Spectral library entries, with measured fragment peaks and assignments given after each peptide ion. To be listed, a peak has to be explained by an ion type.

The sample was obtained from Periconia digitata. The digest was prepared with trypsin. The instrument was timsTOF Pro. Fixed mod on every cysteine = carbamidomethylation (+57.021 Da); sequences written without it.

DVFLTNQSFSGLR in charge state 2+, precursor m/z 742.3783
(215.099, 3%)(b2) (328.199, 2%)(y3-NH3) (362.170, 24%)(b3) (432.253, 10%)(y4) (475.252, 10%)(b4) (496.739, 1%)(y9-NH3 2+) (558.285, 8%)(b5-H2O) (576.298, 12%)(b5)
(579.320, 7%)(y5) (666.353, 30%)(y6) (672.337, 2%)(b6-H2O) (690.340, 1%)(b6) (776.400, 5%)(y7-H2O) (794.410, 19%)(y7) (818.400, 5%)(b7) (891.422, 3%)(y8-NH3)
(905.426, 1%)(b8) (908.451, 53%)(y8) (992.479, 10%)(y9-NH3) (1009.501, 100%)(y9) (1034.493, 2%)(b9-H2O) (1122.586, 38%)(y10) (1269.649, 49%)(y11)
P(correct): 0.99

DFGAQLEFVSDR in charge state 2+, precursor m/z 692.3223
(235.105, 5%)(a2) (320.120, 16%)(b3) (360.147, 3%)(y3-NH3) (377.175, 16%)(y3) (391.160, 21%)(b4) (476.240, 17%)(y4) (519.215, 15%)(b5) (604.302, 6%)(a6)
(615.274, 8%)(b6-NH3) (623.309, 51%)(y5) (632.295, 13%)(b6) (734.338, 5%)(y6-H2O) (752.352, 90%)(y6) (761.339, 13%)(b7) (865.437, 100%)(y7) (908.405, 7%)(b8)
(976.472, 20%)(y8-NH3) (993.494, 75%)(y8) (1007.475, 7%)(b9) (1064.524, 17%)(y9) (1104.526, 10%)(y10-NH3) (1121.551, 44%)(y10) (1383.644, 44%)(p)
P(correct): 0.99